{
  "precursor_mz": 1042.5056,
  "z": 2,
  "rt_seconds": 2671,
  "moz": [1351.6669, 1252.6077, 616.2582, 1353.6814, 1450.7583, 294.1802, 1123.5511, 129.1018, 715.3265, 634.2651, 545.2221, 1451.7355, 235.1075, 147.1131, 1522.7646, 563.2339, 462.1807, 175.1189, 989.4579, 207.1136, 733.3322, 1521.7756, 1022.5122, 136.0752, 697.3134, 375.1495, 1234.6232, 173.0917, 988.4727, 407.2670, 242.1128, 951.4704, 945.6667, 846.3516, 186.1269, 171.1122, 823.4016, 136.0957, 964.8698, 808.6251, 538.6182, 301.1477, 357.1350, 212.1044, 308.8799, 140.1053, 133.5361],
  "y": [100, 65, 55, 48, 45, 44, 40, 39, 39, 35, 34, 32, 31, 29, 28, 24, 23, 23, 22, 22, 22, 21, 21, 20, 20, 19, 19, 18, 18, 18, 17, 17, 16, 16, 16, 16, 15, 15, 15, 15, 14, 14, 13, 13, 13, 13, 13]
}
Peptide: ATSSDTAVVETAQSDDVIFK
Match probability: 0.98
Other candidates: none in contention
PTMs: none
Formula: C88H142N22O36
Calculated monoisotopic mass: 2082.9957 Da
Error: +0.4 ppm
Intensity explained: 62%
Bonds covered: 12 of 19
Precursor neutral mass: 2082.997 Da
Residues whose order the peaks leave open: A1-T2, S3-D5, Q13-V17
Fragment matches: y12 = 1351.6669 | y11 = 1252.6077 | b7-H2O = 616.2582 | y13 = 1450.7583 | y2 = 294.1802 | y10 = 1123.5511 | y1-H2O = 129.1018 | b8-H2O = 715.3265 | b7 = 634.2651 | b6-H2O = 545.2221 | y1 = 147.1131 | b6 = 563.2339 | b5 = 462.1807 | b8 = 733.3322 | y14 = 1521.7756 | y9 = 1022.5122 | SDTA internal = 375.1495 | b2 = 173.0917 | y3 = 407.2670 | b3-H2O = 242.1128 | y8 = 951.4704 | AV internal = 171.1122 | TAQ internal = 301.1477

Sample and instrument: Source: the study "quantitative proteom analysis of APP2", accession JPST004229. The material is from Arabidopsis thaliana. The protease here was trypsin. Fragmentation was carried out by HCD, with Orbitrap Exploris 480 as the instrument.